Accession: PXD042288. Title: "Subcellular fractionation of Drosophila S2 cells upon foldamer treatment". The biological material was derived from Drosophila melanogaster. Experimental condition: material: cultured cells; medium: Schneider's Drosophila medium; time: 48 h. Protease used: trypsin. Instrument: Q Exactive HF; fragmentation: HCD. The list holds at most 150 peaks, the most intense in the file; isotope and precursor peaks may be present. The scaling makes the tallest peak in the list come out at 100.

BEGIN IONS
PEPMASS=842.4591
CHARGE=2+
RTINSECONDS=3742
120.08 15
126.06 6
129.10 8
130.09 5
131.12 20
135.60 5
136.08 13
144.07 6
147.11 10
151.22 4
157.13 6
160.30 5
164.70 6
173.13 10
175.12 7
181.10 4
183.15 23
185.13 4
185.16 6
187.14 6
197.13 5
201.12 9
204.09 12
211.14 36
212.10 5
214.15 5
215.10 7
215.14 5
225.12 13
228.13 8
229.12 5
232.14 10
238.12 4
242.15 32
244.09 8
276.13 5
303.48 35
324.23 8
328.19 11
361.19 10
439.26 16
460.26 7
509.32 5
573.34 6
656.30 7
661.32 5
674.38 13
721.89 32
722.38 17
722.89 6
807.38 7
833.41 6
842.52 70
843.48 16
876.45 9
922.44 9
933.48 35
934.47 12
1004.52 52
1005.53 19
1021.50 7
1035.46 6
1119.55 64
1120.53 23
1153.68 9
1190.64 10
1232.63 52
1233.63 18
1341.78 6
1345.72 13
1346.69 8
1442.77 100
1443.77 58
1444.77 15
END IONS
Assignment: LQPLLDAGW(ox)TLVEGR
Confidence: strong, 90%
Runners-up: none
PTMs: oxidation on W9 | Precursor error: +2.7 ppm | Share of listed intensity explained: 62% | Bond coverage: 13 of 14 | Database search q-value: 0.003 | Taxon: Drosophila melanogaster | Residues the ladder does not order: L1-Q2
Fragment matches: 175.12 y1, 183.15 int PL-CO, 187.14 int TL-CO, 197.13 int TL-H2O, 201.12 int LD-CO, 211.14 int PL, 214.15 a2, 215.14 int TL, 225.12 b2-NH3, 229.12 int LD, 232.14 y2, 242.15 b2, 244.09 int DAG, 324.23 int PLL, 361.19 y3, 439.26 int PLLD, 460.26 y4, 573.34 y5, 674.38 y6, 721.89 y13^2, 876.45 y7, 933.48 y8, 934.47 y8 M+1, 1004.52 y9, 1005.53 y9 M+1, 1119.55 y10, 1232.63 y11, 1233.63 y11 M+1, 1345.72 y12, 1442.77 y13, 1443.77 y13 M+1, 1444.77 y13 M+2